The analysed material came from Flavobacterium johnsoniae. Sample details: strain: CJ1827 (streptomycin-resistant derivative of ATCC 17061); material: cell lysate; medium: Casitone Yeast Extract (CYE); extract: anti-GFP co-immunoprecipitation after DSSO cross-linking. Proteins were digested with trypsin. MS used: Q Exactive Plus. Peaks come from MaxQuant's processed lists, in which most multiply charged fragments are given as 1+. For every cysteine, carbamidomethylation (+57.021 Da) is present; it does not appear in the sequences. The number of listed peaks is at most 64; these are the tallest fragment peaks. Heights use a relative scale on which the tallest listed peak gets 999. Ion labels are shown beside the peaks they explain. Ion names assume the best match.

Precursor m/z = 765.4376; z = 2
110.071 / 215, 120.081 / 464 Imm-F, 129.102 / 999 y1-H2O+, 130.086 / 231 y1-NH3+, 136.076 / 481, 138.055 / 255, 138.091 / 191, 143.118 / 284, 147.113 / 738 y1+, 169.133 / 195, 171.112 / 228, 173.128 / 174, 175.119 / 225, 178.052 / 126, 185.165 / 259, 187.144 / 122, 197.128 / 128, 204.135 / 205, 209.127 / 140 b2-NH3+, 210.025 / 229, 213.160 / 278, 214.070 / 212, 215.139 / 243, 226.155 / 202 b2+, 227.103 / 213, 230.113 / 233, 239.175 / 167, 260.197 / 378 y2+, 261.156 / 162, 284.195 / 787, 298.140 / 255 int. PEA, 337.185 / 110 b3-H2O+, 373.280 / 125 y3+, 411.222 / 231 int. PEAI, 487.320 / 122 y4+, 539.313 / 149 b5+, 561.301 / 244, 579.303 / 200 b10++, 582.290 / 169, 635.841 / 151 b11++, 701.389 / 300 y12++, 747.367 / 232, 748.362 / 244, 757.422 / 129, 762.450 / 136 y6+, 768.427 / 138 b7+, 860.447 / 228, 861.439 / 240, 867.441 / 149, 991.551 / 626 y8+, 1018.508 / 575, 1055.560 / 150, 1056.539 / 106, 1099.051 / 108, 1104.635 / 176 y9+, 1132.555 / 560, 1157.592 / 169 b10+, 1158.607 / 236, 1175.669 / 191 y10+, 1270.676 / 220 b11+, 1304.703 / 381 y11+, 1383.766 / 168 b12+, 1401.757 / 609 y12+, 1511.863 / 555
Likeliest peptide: KPEAITQFQNILK
Estimated confidence: 0.99
Lower-ranked matches: none close
Molecular formula: C70H116N18O20
Calculated monoisotopic mass: 1528.8613 Da
Precursor error: -0.4 ppm
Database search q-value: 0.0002
Protein: Tetratricopeptide repeat-containing protein (SAMN05444388_10838, A0A1M5R707)
Organism: Flavobacterium johnsoniae
Neutral mass: 1528.861 Da
Order taken from the database: T6-Q7, F8-Q9